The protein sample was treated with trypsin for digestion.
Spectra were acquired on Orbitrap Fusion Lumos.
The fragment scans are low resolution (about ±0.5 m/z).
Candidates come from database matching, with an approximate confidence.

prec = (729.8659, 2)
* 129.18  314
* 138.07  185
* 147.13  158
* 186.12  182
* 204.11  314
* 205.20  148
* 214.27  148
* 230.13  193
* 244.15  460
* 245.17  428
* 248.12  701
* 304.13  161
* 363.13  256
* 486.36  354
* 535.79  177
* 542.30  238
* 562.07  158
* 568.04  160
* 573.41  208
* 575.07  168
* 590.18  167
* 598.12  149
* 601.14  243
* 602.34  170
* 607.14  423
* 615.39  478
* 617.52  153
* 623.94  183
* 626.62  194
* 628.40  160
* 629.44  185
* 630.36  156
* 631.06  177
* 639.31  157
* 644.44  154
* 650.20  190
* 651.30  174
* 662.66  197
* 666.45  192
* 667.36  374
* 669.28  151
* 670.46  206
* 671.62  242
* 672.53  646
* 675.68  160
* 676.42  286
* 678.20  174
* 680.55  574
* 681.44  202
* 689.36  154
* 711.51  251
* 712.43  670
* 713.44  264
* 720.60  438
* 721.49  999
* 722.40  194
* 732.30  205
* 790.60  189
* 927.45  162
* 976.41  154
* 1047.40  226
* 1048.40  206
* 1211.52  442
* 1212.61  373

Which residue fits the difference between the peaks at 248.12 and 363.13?
That is a gap of 115.01, so it matches aspartate (D) (residue mass 115.03).

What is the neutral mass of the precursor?
Applying (m/z − 1.00728) × 2 yields 1457.717 Da.

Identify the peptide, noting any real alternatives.
DNSNTHSLKVDTK - 99%

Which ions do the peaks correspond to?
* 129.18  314 y1-H2O
* 138.07  185 unassigned
* 147.13  158 y1
* 186.12  182 unassigned
* 204.11  314 unassigned
* 205.20  148 unassigned
* 214.27  148 unassigned
* 230.13  193 b2
* 244.15  460 unassigned
* 245.17  428 unassigned
* 248.12  701 y2
* 304.13  161 unassigned
* 363.13  256 y3
* 486.36  354 unassigned
* 535.79  177 unassigned
* 542.30  238 unassigned
* 562.07  158 unassigned
* 568.04  160 unassigned
* 573.41  208 unassigned
* 575.07  168 unassigned
* 590.18  167 y5
* 598.12  149 unassigned
* 601.14  243 unassigned
* 602.34  170 unassigned
* 607.14  423 unassigned
* 615.39  478 y11++
* 617.52  153 unassigned
* 623.94  183 unassigned
* 626.62  194 unassigned
* 628.40  160 unassigned
* 629.44  185 unassigned
* 630.36  156 unassigned
* 631.06  177 unassigned
* 639.31  157 unassigned
* 644.44  154 unassigned
* 650.20  190 unassigned
* 651.30  174 unassigned
* 662.66  197 unassigned
* 666.45  192 unassigned
* 667.36  374 unassigned
* 669.28  151 b6
* 670.46  206 unassigned
* 671.62  242 unassigned
* 672.53  646 y12++
* 675.68  160 unassigned
* 676.42  286 unassigned
* 678.20  174 unassigned
* 680.55  574 unassigned
* 681.44  202 unassigned
* 689.36  154 unassigned
* 711.51  251 unassigned
* 712.43  670 unassigned
* 713.44  264 unassigned
* 720.60  438 precursor-H2O++
* 721.49  999 unassigned
* 722.40  194 unassigned
* 732.30  205 unassigned
* 790.60  189 y7
* 927.45  162 y8
* 976.41  154 unassigned
* 1047.40  226 unassigned
* 1048.40  206 unassigned
* 1211.52  442 b11
* 1212.61  373 b11 isotope

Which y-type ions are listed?
y1, y2, y3, y5, y7, y8, y11 and y12.

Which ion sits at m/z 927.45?
The annotation at m/z 927.45 is y8, which stands for the last 8 residues (HSLKVDTK), charge 1+.

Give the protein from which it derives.
Neurexin-3 (NRXN3, Q9Y4C0), residues 962 to 974.

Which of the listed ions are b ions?
b2, b6 and b11.